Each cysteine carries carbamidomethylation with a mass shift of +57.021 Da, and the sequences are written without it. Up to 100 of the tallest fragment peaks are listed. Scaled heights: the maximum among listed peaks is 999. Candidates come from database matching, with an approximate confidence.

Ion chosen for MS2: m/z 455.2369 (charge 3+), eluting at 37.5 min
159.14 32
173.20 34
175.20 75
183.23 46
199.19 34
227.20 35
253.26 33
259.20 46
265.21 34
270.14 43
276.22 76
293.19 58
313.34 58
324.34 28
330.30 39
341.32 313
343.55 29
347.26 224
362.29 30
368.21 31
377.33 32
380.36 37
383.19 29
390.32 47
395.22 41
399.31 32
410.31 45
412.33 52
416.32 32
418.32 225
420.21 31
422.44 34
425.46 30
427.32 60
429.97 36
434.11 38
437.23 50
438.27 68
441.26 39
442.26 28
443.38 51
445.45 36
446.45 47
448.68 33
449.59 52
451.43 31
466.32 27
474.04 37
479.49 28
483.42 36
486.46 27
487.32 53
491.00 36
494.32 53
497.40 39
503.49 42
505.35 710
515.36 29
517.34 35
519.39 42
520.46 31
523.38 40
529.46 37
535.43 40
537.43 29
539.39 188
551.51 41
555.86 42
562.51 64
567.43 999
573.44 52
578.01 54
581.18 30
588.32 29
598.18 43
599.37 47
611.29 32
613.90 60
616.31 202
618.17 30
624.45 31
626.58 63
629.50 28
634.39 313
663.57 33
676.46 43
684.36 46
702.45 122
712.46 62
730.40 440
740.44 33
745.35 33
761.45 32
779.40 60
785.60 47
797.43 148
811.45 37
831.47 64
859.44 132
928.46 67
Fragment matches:
b5	567.43
y5	505.35
b6	730.40
b3	341.32
y6	634.39
y4	418.32
y3	347.26
y6-H2O	616.31
a5 or y10-NH3^2	539.39
y7	797.43
b7	859.44
a6	702.45
y2	276.22
y1	175.20
b4	438.27
a3	313.34
Possible sequences:
- RLAPEYESAATR: 99%
Theoretical neutral mass: 1362.6892 Da | Explained intensity: 56% | Bonds covered: 9 of 11 | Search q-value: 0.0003 | Taxon: Pogona vitticeps | Observed mass: 1362.689 Da

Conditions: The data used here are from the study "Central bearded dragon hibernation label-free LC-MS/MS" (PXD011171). Sample: Pogona vitticeps. Protein digestion was performed with trypsin. Note that the instrument was Orbitrap Fusion Lumos. The fragment scans are low resolution (about ±0.5 m/z).